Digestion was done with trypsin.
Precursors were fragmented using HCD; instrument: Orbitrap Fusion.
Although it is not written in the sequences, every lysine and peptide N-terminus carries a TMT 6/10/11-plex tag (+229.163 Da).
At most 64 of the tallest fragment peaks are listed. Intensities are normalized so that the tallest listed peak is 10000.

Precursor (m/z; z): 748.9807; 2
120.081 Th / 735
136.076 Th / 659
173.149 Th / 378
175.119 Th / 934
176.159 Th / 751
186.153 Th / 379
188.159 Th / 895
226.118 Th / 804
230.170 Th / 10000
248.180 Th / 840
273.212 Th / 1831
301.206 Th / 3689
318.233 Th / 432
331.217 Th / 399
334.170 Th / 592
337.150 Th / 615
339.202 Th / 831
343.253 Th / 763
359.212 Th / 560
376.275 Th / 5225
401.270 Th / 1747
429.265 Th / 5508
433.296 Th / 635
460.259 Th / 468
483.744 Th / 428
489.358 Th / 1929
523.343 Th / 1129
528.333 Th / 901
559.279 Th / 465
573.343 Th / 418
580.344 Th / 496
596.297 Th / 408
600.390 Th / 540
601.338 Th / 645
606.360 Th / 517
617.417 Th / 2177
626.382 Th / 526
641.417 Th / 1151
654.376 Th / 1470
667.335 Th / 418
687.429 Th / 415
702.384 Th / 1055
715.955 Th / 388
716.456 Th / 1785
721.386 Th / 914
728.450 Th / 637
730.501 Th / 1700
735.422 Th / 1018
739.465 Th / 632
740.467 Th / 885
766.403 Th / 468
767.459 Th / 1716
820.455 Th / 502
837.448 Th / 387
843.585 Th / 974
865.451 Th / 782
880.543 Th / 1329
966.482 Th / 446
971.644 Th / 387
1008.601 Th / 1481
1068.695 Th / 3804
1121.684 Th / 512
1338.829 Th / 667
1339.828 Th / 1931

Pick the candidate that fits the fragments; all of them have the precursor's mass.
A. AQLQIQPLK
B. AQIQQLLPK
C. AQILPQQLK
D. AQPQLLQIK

AQPQLLQIK, labeled D.

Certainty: 0.99
Fragment matches:
226.12 internal-QP
230.17 whole tag
273.21 a1
301.21 b1
339.20 internal-PQL
376.28 y1
401.27 a2
429.27 b2
489.36 y2
580.34 internal-PQLLQ
600.39 y3-NH3
617.42 y3
626.38 a4
654.38 b4
730.50 y4
739.47 a5
740.47 p-NH3^2+
767.46 b5
843.59 y5
880.54 b6
971.64 y6
1008.60 b7
1068.70 y7
1121.68 b8